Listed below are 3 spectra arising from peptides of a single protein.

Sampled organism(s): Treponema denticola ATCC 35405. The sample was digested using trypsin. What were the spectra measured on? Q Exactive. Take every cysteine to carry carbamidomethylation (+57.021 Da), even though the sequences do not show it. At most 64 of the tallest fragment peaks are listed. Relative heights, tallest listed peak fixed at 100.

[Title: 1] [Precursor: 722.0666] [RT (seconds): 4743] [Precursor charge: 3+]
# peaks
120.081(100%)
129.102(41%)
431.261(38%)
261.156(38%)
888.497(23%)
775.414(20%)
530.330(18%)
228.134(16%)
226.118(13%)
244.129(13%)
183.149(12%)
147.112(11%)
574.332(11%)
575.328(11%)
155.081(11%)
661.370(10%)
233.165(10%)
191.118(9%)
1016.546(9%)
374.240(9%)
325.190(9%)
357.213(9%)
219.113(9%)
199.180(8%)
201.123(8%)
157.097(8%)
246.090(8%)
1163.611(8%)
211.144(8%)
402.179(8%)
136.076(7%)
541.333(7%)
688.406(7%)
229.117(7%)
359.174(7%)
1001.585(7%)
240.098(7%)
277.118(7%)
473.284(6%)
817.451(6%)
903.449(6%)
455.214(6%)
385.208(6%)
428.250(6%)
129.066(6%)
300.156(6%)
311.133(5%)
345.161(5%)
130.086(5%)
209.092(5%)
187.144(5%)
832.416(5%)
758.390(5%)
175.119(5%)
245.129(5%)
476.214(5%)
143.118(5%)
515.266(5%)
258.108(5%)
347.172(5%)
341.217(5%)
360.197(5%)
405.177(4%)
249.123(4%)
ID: IKDIAFEQAFILNMVGINK, 0.99
Labelled peaks:
120.081	F immonium
129.102	y1-H2O
130.086	y1-NH3
147.112	y1
157.097	int VG
191.118	int AF-CO
201.123	int DI-CO
219.113	int AF
228.134	int LN
229.117	int DI
240.098	int EQ-H2O
244.129	y2-NH3
246.090	int NM
249.123	int FE-CO
258.108	int EQ
261.156	y2
277.118	int FE
300.156	int DIA
341.217	int ILN
345.161	int NMV
347.172	int QAF
357.213	b3
359.174	int LNM
374.240	y3
402.179	int NMVG
405.177	int FEQ
428.250	int KDIA
431.261	y4
476.214	int AFEQ
530.330	y5
541.333	b5
661.370	y6
688.406	b6
758.390	y7-NH3
775.414	y7
817.451	b7
888.497	y8
1001.585	y9
1016.546	b9
1163.611	b10

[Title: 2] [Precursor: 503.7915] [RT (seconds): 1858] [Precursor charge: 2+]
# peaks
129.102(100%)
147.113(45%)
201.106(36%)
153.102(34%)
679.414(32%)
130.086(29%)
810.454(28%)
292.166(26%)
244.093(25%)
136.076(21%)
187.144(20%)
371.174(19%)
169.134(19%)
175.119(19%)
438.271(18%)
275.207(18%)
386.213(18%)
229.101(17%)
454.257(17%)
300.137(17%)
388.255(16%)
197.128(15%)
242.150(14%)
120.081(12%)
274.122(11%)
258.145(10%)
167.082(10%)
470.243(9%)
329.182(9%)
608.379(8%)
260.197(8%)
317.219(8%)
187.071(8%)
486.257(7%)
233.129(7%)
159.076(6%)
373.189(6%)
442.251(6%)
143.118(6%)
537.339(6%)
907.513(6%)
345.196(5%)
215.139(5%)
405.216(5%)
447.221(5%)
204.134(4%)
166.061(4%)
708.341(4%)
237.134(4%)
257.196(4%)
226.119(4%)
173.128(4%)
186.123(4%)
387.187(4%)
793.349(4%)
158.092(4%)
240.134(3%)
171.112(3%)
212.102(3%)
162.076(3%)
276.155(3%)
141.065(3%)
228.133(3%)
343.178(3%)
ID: VPMAAVYKK, 0.99
Labelled peaks:
129.102	y1-H2O
130.086	y1-NH3
136.076	Y immonium
147.113	y1
169.134	a2
197.128	b2
242.150	int AAV
257.196	y2-H2O
274.122	int MAA
275.207	y2
300.137	int PMA
371.174	int PMAA
373.189	int MAAV
405.216	int AAVY
438.271	y3
442.251	a5
454.257	y8²⁺
470.243	b5
537.339	y4
608.379	y5
679.414	y6
810.454	y7
907.513	y8

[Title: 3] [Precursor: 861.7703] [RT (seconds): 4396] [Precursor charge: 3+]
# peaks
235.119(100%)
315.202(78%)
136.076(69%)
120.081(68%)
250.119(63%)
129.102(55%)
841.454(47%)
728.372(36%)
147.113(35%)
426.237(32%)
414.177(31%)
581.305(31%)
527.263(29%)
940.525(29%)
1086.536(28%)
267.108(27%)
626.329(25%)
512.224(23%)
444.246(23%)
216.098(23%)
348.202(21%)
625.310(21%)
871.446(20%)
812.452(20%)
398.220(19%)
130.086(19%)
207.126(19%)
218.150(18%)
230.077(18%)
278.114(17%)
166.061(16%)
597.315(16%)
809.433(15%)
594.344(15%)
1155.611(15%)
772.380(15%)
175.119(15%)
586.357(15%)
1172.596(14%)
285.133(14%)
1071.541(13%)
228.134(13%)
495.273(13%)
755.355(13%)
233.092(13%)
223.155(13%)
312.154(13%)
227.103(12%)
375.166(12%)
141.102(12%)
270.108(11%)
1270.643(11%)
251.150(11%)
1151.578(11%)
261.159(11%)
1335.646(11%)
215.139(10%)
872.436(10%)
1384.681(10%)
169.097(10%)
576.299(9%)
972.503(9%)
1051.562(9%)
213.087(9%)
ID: NYPHIFVTGGLNDSQVLFHEPAK, 0.99
Labelled peaks:
120.081	F immonium
129.102	y1-H2O
130.086	y1-NH3
136.076	Y immonium
141.102	int PA-CO
147.113	y1
169.097	int PA
216.098	int SQ
218.150	y2
223.155	int HI-CO
227.103	int EP
228.134	int LN
230.077	int ND
235.119	int PH
250.119	a2
251.150	int HI
261.159	int IF
267.108	int HE
278.114	b2
285.133	int FH
315.202	y3
348.202	int PHI
375.166	b3
398.220	int HIF
414.177	int FHE
426.237	y4-H2O
444.246	y4
495.273	int PHIF
512.224	b4
527.263	int LFHE
581.305	y5
594.344	int PHIFV
597.315	a5
625.310	b5
728.372	y6
755.355	b6-NH3
772.380	b6
841.454	y7
871.446	b7
940.525	y8
972.503	b8
1051.562	y9-NH3
1086.536	b10
1155.611	y10
1270.643	y11
1384.681	y12

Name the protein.
Protease II (ptrB, Q73KS7).

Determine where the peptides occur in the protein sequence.
VPMAAVYKK (434-442), NYPHIFVTGGLNDSQVLFHEPAK (610-632), IKDIAFEQAFILNMVGINK (667-685).

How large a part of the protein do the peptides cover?
51 of 685 residues covered (7%).